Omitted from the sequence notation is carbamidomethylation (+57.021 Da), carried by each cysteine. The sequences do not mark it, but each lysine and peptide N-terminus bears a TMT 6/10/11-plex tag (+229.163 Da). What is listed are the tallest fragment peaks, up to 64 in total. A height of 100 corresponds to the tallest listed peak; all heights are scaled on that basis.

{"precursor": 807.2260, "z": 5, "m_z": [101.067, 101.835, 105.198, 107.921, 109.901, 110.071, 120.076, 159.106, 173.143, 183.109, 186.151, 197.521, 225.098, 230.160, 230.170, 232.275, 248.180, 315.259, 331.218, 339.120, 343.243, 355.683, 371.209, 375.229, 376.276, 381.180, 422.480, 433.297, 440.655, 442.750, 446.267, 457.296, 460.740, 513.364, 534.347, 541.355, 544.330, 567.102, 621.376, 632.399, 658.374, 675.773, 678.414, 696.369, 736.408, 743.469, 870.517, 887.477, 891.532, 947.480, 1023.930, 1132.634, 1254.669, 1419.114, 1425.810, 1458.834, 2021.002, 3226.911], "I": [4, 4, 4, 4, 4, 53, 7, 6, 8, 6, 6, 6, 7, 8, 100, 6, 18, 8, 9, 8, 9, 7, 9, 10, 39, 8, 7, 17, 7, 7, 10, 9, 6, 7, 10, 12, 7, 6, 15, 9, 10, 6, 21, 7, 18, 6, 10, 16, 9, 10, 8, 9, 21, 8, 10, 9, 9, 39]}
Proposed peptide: TPLHAAAFTDHVECLQLLLSHNAQVNSVDSTGK - fairly high, 90%
Mods: only the fixed ones
Formula: C170[13C]8H285N47[15N]2O55S
Mass error: -0.1 ppm
Explained intensity: 51%
Backbone bonds with an ion: 13 of 32
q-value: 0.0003
Protein match: Serine/threonine-protein phosphatase 6 regulatory ankyrin repeat subunit A (ANKRD28, O15084)
Neutral mass: 4031.094 Da
Annotation:
* 230.170 = tag ion
* 110.071 = H immonium
* 376.276 = y1
* 678.414 = b4
* 1254.669 = b10
* 736.408 = y5
* 433.297 = y2
* 621.376 = y4
* 541.355 = b3
* 534.347 = y3
* 446.267 = b7++
* 375.229 = b5++
* 331.218 = b1
* 2021.002 = b16
* 891.532 = b7
* 513.364 = a3
* 696.369 = b11++

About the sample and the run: Sample: Homo sapiens. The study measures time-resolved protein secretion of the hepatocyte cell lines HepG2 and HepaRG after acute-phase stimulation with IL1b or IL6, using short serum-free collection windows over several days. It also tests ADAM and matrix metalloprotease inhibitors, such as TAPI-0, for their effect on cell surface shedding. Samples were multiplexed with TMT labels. Experimental condition: material: secretome (cell culture supernatant). Enzyme: trypsin. The data come from Q Exactive.